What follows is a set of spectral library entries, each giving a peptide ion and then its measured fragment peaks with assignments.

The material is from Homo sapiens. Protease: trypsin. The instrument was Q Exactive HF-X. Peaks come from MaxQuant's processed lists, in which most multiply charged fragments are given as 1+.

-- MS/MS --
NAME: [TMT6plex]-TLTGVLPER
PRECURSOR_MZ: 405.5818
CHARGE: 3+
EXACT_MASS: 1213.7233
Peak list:
(102.055, 3) (Imm-E)
(110.072, 8)
(112.087, 3) (Imm-R-NH3)
(115.087, 2)
(116.071, 6)
(120.081, 7)
(136.076, 3)
(157.109, 2) (y1-H2O)
(158.093, 6) (y1-NH3)
(165.621, 5)
(167.082, 2)
(173.150, 2)
(175.120, 63) (y1)
(185.165, 3)
(195.077, 3)
(199.108, 9) (internal PE-CO)
(201.111, 17) (y3++)
(208.658, 2)
(215.325, 3)
(226.119, 3)
(227.103, 11) (internal PE)
(230.171, 21) (whole tag)
(244.130, 5)
(248.181, 5)
(252.099, 2)
(269.125, 5)
(287.136, 6) (y2-NH3)
(287.193, 4)
(301.208, 2)
(303.224, 7) (a1)
(304.162, 14) (y2)
(314.147, 4)
(329.237, 2)
(331.219, 37) (b1)
(341.183, 2)
(366.178, 2)
(372.245, 10)
(376.277, 3)
(383.205, 5) (y3-H2O)
(384.189, 19) (y3-NH3)
(400.277, 2)
(401.216, 100) (y3)
(416.308, 8) (a2)
(426.293, 2) (b2-H2O)
(444.303, 26) (b2)
(457.335, 2)
(485.330, 8)
(487.309, 3)
(497.274, 3) (y4-NH3)
(501.325, 4)
(514.300, 32) (y4)
(517.356, 3) (a3)
(527.341, 16) (b3-H2O)
(545.351, 24) (b3)
(558.347, 9)
(574.378, 6) (a4)
(584.362, 18) (b4-H2O)
(602.373, 93) (b4)
(613.369, 2) (y5)
(655.435, 2)
(670.390, 8) (y6)
(673.447, 21) (a5)
(685.500, 2)
(701.442, 21) (b5)
Est. probability: 99%

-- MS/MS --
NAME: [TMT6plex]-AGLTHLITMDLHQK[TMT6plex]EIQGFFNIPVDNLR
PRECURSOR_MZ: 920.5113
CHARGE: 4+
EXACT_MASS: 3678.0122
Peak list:
(110.072, 75) (Imm-H)
(120.081, 23) (Imm-F)
(136.076, 14)
(155.126, 4)
(159.092, 4)
(169.134, 7) (internal PV-CO)
(173.150, 4)
(175.120, 21) (y1)
(197.129, 5) (internal PV)
(200.140, 5)
(212.104, 8)
(230.171, 50) (whole tag)
(248.182, 7)
(251.152, 6) (internal HL)
(262.120, 4) (internal FN)
(280.167, 3)
(288.204, 4) (y2)
(312.155, 5) (internal PVD)
(348.123, 4) (internal TMD)
(358.230, 5) (b2)
(376.277, 10)
(402.247, 32) (y3)
(443.320, 4) (a3)
(471.316, 12) (b3)
(517.275, 5) (y4)
(528.336, 5)
(554.352, 11) (b4-H2O)
(572.363, 39) (b4)
(665.395, 8)
(681.427, 28) (a5)
(691.411, 18) (b5-H2O)
(696.369, 5) (y6-NH3)
(709.422, 100) (b5)
(713.397, 51) (y6)
(794.512, 7) (a6)
(822.506, 48) (b6)
(826.482, 6) (y7)
(865.511, 5)
(935.591, 15) (b7)
(940.525, 8) (y8)
(1018.628, 17) (b8-H2O)
(1036.639, 8) (b8)
(1087.593, 7) (y9)
(1142.628, 4) (y17++)
(1158.736, 9)
(1282.708, 28) (b10)
(1291.683, 8) (y11)
(1326.829, 8)
(1395.788, 5) (b11)
(1419.744, 5) (y12)
(1536.911, 7)
(2018.170, 6) (b14)
(2019.132, 5) (y15)
(2130.168, 4) (b15-NH3)
(2147.198, 7) (b15)
(2147.213, 13)
(2260.302, 4) (b16)
(2388.354, 6) (b17)
(2397.333, 4) (y18)
(2445.378, 8) (b18)
(2564.452, 5)
(2744.444, 6) (y21)
(2853.563, 4) (b21)
(4246.410, 5)
Est. probability: 99%

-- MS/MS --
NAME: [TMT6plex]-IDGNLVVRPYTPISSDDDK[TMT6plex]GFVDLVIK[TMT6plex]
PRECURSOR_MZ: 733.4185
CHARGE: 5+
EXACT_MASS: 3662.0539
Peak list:
(102.055, 6)
(110.072, 15)
(120.081, 25) (Imm-F)
(136.076, 8) (Imm-Y)
(173.129, 5) (internal IS-CO)
(175.120, 7)
(183.113, 4) (internal IS-H2O)
(183.150, 5)
(185.165, 6)
(201.124, 9) (internal IS)
(229.119, 5) (internal DL)
(230.171, 47) (whole tag)
(248.182, 9)
(343.255, 4) (b1)
(376.277, 97) (y1)
(458.283, 7) (b2)
(475.346, 17)
(489.361, 85) (y2)
(588.430, 21) (y3)
(603.405, 12)
(629.348, 6) (b4)
(688.375, 6)
(742.434, 7) (b5)
(776.452, 5)
(787.441, 6)
(816.542, 5) (y5)
(841.501, 5) (b6)
(900.529, 4)
(957.548, 5)
(1094.609, 6)
(1096.671, 7) (b8)
(1241.675, 5)
(1298.699, 10)
(1356.788, 5) (b10)
(1397.767, 10)
(1413.809, 8)
(1429.841, 12) (a11)
(1439.826, 18) (b11-H2O)
(1457.837, 43) (b11)
(1511.807, 12)
(1639.977, 9) (a13)
(1640.853, 16)
(1667.979, 15) (b13)
(1709.876, 6)
(1727.887, 5)
(1755.008, 7) (b14)
(1775.106, 4)
(1810.922, 4)
(1868.949, 6)
(1885.955, 10)
(1957.066, 5) (b16)
(2068.063, 9)
(2072.094, 4) (b17)
(2187.115, 10) (b18)
(2544.367, 9) (b19)
(2601.402, 23) (b20)
(2720.471, 14) (a21)
(2748.470, 15) (b21)
(2807.445, 6)
(2847.542, 7) (b22)
(2929.745, 10)
(2944.553, 5) (b23-H2O)
(2962.567, 100) (b23)
(3075.651, 9) (b24)
Est. probability: 99%